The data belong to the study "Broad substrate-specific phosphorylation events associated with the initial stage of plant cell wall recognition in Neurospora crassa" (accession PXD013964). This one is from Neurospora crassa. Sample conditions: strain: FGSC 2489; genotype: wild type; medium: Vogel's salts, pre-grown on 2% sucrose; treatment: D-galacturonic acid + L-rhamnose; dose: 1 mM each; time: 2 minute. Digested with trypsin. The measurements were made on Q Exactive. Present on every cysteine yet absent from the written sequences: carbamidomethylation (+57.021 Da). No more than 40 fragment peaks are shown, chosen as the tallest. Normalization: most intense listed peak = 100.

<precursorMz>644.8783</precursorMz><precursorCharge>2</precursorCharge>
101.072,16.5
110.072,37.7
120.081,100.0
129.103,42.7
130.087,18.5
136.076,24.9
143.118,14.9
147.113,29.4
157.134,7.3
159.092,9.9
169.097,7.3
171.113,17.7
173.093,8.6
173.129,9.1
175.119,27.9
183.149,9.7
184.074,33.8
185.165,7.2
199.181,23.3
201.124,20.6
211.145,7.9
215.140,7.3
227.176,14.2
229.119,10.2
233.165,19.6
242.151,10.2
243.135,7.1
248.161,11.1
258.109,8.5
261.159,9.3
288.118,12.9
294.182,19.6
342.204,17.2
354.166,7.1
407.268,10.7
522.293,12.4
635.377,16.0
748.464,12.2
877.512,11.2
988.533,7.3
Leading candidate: LGLQEILDLFK
Probability correct: 0.99
Chemical formula: C61H101N13O17 | Monoisotopic mass: 1287.7438 Da | Mass error: -1.4 ppm | Explained intensity: 50% | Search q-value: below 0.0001 | Protein's organism: Neurospora crassa
Assignments:
ion	m/z
Q immonium	101.072
F immonium	120.081
y1-H2O	129.103
y1-NH3	130.087
a2	143.118
y1	147.113
b2	171.113
y2	294.182
internal-ILD	342.204
y3	407.268
y4	522.293
y5	635.377
y6	748.464
y7	877.512
y8-NH3	988.533